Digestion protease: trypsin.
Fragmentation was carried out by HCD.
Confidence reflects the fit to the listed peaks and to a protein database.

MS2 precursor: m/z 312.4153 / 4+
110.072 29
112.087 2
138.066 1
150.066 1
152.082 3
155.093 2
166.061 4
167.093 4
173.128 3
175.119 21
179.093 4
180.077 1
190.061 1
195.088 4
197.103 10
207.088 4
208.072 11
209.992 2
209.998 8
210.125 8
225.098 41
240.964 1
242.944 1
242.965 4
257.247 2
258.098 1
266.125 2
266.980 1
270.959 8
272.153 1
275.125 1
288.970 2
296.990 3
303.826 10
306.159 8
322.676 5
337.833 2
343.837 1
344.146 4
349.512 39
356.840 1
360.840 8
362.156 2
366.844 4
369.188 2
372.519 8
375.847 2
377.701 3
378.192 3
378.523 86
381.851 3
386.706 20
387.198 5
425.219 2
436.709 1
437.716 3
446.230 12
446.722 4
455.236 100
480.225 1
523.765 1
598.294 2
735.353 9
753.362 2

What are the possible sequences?
LSHHQTRPDR
Confidence: near certain, 99%
Other possibilities: n/a

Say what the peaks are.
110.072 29 imm. H
112.087 2 imm. R-NH3
138.066 1 none
150.066 1 none
152.082 3 none
155.093 2 none
166.061 4 none
167.093 4 none
173.128 3 a2
175.119 21 y1
179.093 4 none
180.077 1 none
190.061 1 none
195.088 4 none
197.103 10 internal SH-CO
207.088 4 internal SH-H2O
208.072 11 none
209.992 2 none
209.998 8 none
210.125 8 none
225.098 41 internal SH
240.964 1 none
242.944 1 none
242.965 4 none
257.247 2 none
258.098 1 none
266.125 2 internal HQ
266.980 1 none
270.959 8 none
272.153 1 y4^2+
275.125 1 internal HH
288.970 2 none
296.990 3 none
303.826 10 y7^3+
306.159 8 none
322.676 5 y5^2+
337.833 2 none
343.837 1 none
344.146 4 internal SHH-H2O
349.512 39 y8^3+
356.840 1 none
360.840 8 none
362.156 2 internal SHH
366.844 4 none
369.188 2 y3-H2O
372.519 8 none
375.847 2 none
377.701 3 y6-H2O^2+
378.192 3 y6-NH3^2+
378.523 86 y9^3+
381.851 3 none
386.706 20 y6^2+
387.198 5 y3
425.219 2 none
436.709 1 none
437.716 3 none
446.230 12 y7-H2O^2+
446.722 4 y7-NH3^2+
455.236 100 y7^2+
480.225 1 none
523.765 1 y8^2+
598.294 2 none
735.353 9 none
753.362 2 none

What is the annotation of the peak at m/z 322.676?
The annotation at m/z 322.676 is y5^2+, which stands for the last 5 residues (TRPDR), charge 2+.

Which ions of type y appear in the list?
y1, y3, y4, y5, y6, y7, y8 and y9.

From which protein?
KAT8 regulatory NSL complex subunit 1 (KANSL1, Q7Z3B3), residues 736 to 745.